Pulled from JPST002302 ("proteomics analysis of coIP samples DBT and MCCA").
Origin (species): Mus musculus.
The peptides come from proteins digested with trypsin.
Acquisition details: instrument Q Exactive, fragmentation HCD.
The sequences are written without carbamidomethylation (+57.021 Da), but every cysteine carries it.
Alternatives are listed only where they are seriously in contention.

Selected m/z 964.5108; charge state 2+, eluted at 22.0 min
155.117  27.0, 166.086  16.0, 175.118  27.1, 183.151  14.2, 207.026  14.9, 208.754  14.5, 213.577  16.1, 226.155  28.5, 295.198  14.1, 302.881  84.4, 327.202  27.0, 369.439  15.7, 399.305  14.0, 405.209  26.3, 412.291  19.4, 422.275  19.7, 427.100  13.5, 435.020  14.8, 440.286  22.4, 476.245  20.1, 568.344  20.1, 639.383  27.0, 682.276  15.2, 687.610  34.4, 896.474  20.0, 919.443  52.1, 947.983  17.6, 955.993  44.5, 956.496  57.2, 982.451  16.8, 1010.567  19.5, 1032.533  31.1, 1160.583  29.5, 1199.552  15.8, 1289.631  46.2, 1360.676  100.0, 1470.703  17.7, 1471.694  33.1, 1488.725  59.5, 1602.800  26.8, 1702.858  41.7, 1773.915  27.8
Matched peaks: [(175.118, "y1"), (405.209, "y3"), (476.245, "y4"), (919.443, "y8"), (1032.533, "y9"), (1160.583, "y10"), (1289.631, "y11"), (1360.676, "y12"), (1488.725, "y13"), (1702.858, "y15"), (155.117, "b1"), (226.155, "b2"), (327.202, "b3"), (440.286, "b4"), (568.344, "b5"), (639.383, "b6"), (896.474, "b8"), (1470.703, "y13-H2O"), (1471.694, "y13-NH3"), (422.275, "b4-H2O"), (412.291, "a4"), (955.993, "precursor-NH3++"), (956.496, "precursor-NH3++ M+1")]
Putative peptide: (+26)-KATLQAEQLSNELATER - fair, 80%; else none of these - speculative, 20%